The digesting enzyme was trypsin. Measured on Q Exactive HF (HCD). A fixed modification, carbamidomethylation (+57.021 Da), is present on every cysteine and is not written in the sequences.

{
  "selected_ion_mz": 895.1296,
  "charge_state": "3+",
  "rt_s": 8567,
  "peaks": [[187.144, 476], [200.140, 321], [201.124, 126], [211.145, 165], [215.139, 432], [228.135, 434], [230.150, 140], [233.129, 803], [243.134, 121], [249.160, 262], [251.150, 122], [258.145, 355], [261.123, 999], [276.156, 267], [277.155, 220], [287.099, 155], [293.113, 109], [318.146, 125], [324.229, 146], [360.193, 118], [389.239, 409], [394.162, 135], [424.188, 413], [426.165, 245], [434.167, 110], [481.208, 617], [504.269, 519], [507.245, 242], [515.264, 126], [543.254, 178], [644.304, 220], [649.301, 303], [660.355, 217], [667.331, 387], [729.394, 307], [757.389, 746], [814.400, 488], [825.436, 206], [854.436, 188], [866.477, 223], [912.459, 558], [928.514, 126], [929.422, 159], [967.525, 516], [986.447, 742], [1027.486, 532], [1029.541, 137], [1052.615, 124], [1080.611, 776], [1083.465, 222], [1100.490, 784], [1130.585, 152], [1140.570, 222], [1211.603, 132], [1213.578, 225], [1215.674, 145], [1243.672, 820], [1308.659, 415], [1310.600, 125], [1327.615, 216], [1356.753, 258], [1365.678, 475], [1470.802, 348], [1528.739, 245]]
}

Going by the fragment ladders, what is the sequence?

The precursor at m/z 895.1296, charge 3+, has a neutral mass of 2682.367 Da.

Starting from water plus a proton (19.018), the y series reads from the C-terminus:
y2 276.156: +257.138 = maybe E + K, or R + T; order not shown
y3 389.239: +113.083 = L/I
y4 504.269: +115.030 = D
y5 667.331: +163.062 = Y
y6 814.400: +147.069 = F
y7 929.422: +115.022 = D
y8 986.447: +57.025 = G
y9 1100.490: +114.043 = N
y10 1213.578: +113.088 = L/I
y11 1327.615: +114.037 = N
End of the y ladder to MH+: 1355.76 = a stretch that the mass alone does not identify

Reading the b ions from the N-terminus, with a proton (1.007) as the start:
b2 215.139: +214.132 = maybe L/I + T; order not shown
b4 507.245: +292.106 = maybe E + Y; order not shown
b6 757.389: +250.144 = maybe H + L/I; order not shown
b7 854.436: +97.047 = P
b8 967.525: +113.089 = L/I
b9 1080.611: +113.086 = L/I
b10 1243.672: +163.061 = Y
b11 1356.753: +113.081 = L/I
b12 1470.802: +114.049 = N

Sequence with mass gaps: [214.132][292.106][250.144]PLLYLNLNGDFYDL[257.138]. Each L may be isoleucine.

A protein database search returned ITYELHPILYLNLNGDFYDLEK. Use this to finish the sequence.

214.132 Da is IT, whose residues add up to 214.132.
292.106 Da is YE, whose residues add up to 292.106.
250.144 Da is LH, whose residues add up to 250.143.
257.138 Da is EK, whose residues add up to 257.138.
Calculated mass 2682.358 Da; observed 2682.367 Da.

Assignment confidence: near certain
Marked peaks:
ion	m/z
y2	276.156
y3	389.239
y4	504.269
y5	667.331
y6	814.400
y7	929.422
y8	986.447
y9	1100.490
y10	1213.578
y11	1327.615
b2	215.139
b4	507.245
b6	757.389
b7	854.436
b8	967.525
b9	1080.611
b10	1243.672
b11	1356.753
b12	1470.802
y2-H2O	258.145
y9-NH3	1083.465
y11-NH3	1310.600
b3-H2O	360.193
a2	187.144
a6	729.394
a9	1052.615
a10	1215.674
int. LN-CO	200.140
int. PI	211.145
int. LN	228.135
int. EL	243.134
int. LY-CO	249.160
int. LH	251.150
int. LY	277.155
int. NGD	287.099
int. YE	293.113
int. PIL	324.229
int. TYE	394.162
int. DFY	426.165
int. NGDF	434.167
int. YELH	543.254